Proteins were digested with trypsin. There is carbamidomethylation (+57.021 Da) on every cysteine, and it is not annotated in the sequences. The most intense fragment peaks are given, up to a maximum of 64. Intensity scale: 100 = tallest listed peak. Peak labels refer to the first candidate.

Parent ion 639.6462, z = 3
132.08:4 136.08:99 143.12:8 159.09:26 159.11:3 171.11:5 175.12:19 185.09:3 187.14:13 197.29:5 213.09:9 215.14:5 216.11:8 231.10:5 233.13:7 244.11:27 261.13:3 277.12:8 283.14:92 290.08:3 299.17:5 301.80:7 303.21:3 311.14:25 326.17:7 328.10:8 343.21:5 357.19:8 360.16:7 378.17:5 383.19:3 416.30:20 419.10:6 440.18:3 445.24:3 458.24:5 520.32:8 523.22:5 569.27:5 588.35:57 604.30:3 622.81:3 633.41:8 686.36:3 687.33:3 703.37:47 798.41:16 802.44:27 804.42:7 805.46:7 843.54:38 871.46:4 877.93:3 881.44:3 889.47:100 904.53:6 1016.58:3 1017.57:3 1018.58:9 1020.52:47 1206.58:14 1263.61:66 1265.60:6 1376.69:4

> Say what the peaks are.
[(136.08, "imm Y"), (143.12, "internal IG-28"), (159.09, "imm W"), (171.11, "internal IG"), (175.12, "y1"), (187.14, "internal TI-28"), (213.09, "internal ET-18"), (215.14, "internal TI"), (216.11, "internal GW-28"), (231.10, "internal ET"), (244.11, "internal GW"), (277.12, "internal FE"), (283.14, "a2"), (303.21, "y2"), (311.14, "b2"), (357.19, "internal IGW"), (360.16, "internal FET-18"), (378.17, "internal FET"), (416.30, "y3"), (440.18, "b3"), (445.24, "y8(2+)"), (458.24, "internal TIGW"), (523.22, "b4-18"), (588.35, "y5"), (686.36, "y6-17"), (703.37, "y6"), (802.44, "y7"), (871.46, "y8-18"), (889.47, "y8"), (1020.52, "y9"), (1206.58, "y10"), (1263.61, "y11"), (1376.69, "y12")]

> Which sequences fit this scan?
YFETIGWMSVDGDLKR
Match confidence: 99%

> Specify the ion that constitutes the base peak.
The peak at m/z 889.47 belongs to y8, i.e. the last 8 residues (SVDGDLKR), charge 1+.

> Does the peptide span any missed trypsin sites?
Yes; the enzyme missed 1, after K15.